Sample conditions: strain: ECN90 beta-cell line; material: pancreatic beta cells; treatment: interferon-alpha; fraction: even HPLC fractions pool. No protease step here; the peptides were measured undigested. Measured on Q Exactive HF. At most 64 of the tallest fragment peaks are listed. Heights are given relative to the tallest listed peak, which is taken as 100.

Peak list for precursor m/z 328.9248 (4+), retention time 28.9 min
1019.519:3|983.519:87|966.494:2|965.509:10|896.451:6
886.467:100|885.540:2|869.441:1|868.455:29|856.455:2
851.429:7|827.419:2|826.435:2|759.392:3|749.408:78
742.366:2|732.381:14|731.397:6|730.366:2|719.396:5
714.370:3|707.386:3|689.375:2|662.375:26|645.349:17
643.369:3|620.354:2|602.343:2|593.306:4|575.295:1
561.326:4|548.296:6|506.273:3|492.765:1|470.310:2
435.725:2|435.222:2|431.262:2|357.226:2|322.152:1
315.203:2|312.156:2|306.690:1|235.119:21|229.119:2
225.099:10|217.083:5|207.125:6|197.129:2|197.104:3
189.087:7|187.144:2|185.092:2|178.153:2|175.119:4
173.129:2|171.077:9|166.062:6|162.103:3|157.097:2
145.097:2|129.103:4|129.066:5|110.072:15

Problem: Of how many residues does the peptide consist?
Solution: Number of residues: 11.

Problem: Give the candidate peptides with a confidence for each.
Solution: ITDPHSPSRFR - 0.99

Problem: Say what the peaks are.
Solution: 110.072 is immonium H | 157.097 is internal SP-CO | 175.119 is y1 | 185.092 is internal SP | 187.144 is a2 | 189.087 is internal TD-CO | 197.104 is internal HS-CO | 197.129 is b2-H2O | 207.125 is internal PH-CO | 217.083 is internal TD | 225.099 is internal HS | 235.119 is internal PH | 312.156 is b3-H2O | 322.152 is internal PHS | 435.222 is y7-NH3^2 | 548.296 is y4-NH3 | 645.349 is y5-NH3 | 662.375 is y5 | 731.397 is y6-H2O | 732.381 is y6-NH3 | 749.408 is y6 | 868.455 is y7-H2O | 869.441 is y7-NH3 | 886.467 is y7 | 965.509 is y8-H2O | 966.494 is y8-NH3 | 983.519 is y8

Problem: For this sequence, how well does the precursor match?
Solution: The deviation from the calculated m/z of 328.9244 is +1.3 ppm.

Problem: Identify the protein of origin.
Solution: Endothelin-converting enzyme 1 (ECE1, P42892), residues 728 to 738.

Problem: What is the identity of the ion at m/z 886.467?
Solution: m/z 886.467 is assigned as y7, that is, the last 7 residues (HSPSRFR), charge 1+.